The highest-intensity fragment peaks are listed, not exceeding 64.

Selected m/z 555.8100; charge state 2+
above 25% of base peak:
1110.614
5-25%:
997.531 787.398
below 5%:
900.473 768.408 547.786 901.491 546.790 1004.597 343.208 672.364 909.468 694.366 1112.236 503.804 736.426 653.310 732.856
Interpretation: LPLDK(hib)DPAR 0.90
Mods: hydroxyisobutyrylation on K5; Molecular formula: C49H83N13O16; Theoretical neutral mass: 1109.6081 Da; Precursor mass error: -2.4 ppm; Explained intensity: 88%; Bonds covered: 5 of 8; Protein match: Plectin (Plec, Q9QXS1); Residues: 1154-1162; Neutral mass: 1109.605 Da
Explained peaks:
y3 343.21
y5 672.36
b6 768.41
y6 787.40
y7 900.47
y8 997.53
precursor 1110.61

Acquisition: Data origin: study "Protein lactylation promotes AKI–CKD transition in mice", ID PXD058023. Biological source: Mus musculus. The sample: material: kidney. The protease used was trypsin. The mass spectrometer used for acquisition was timsTOF Pro. Multiply charged fragments may be listed at their singly charged m/z, since the data were charge-deconvoluted.